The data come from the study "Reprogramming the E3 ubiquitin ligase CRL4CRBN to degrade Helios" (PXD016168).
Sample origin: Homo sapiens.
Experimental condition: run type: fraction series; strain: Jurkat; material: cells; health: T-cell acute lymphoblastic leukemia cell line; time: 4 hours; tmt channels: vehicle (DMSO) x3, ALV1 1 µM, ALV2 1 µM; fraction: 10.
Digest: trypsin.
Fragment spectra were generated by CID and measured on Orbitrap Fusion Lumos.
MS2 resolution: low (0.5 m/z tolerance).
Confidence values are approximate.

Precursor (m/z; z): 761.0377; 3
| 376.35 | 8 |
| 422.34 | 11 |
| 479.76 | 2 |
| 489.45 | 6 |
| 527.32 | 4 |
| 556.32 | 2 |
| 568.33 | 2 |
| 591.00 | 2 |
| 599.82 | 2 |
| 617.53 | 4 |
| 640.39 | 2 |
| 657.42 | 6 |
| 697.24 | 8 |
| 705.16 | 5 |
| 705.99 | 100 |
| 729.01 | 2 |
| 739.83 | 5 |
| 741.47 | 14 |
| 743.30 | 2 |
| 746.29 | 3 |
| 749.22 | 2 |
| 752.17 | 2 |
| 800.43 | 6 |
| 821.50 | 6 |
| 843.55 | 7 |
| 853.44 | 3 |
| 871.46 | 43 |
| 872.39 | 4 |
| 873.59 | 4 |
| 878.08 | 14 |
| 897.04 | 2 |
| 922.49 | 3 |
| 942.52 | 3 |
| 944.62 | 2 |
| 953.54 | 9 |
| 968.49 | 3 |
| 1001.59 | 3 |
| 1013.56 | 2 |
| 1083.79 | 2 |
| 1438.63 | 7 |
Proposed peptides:
1) YYAELC[Carbamidomethyl]APPGNSDPEQLK[TMT6plex] [confident, 99%]
Formula: C98[13C]4H154N23[15N]O33S
Precursor mass error: -1.0 ppm
Bonds covered: 10 of 17
Residues the ladder does not order: Y1-A3, P9-D13, P14-E15
Fragment assignments: 376.35 = y1+; 422.34 = y5++; 489.45 = y2+; 527.32 = b4+; 617.53 = y3+; 640.39 = b5+; 657.42 = y10++; 697.24 = y11-H2O++; 705.99 = y11++; 741.47 = y12++; 800.43 = b6+; 821.50 = y13++; 843.55 = y5+; 853.44 = b7-H2O+; 871.46 = b7+; 872.39 = b7+ isotope; 878.08 = y14++; 942.52 = y15++; 944.62 = b17-H2O++; 953.54 = b17++; 968.49 = b8+; 1438.63 = b13+